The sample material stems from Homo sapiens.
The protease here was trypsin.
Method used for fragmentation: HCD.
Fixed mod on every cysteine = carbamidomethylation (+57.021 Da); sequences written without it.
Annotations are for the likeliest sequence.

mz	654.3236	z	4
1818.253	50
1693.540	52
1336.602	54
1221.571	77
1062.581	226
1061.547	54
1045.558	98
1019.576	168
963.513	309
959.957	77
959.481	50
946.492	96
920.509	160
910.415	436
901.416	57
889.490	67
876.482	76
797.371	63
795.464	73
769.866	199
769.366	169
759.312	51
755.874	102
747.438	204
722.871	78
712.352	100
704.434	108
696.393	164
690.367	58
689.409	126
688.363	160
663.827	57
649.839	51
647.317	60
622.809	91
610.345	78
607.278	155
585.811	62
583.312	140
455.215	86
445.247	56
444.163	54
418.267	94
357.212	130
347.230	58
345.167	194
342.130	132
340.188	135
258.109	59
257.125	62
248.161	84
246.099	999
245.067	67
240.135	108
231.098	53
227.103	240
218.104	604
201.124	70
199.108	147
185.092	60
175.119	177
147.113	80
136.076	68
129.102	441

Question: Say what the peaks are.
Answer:
- y1, 175.12
- y6, 689.41
- y8, 889.49
- y8++, 445.25
- y10, 1061.55
- y11, 1221.57
- y12, 1336.60
- y14++, 797.37
- y16++, 910.42
- y16+++, 607.28
- y17++, 959.96
- b3, 357.21
- b5, 583.31
- b6, 696.39
- b7, 795.46
- y16-H2O++, 901.42
- b3-NH3, 340.19
- b12-H2O++, 688.36
- AEG internal, 258.11
- DPE internal, 342.13
- LDPE internal, 455.22

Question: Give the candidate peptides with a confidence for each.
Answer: KLDPEIVPEEKDCGDAEGNSKKR [very strong]

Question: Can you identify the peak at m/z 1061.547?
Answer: Peak at m/z 1061.547, assigned y10: the last 10 residues (GDAEGNSKKR), charge 1+.

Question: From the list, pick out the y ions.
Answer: y1, y6, y8, y10, y11, y12, y14, y16 and y17.

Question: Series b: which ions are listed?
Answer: b3, b5, b6 and b7.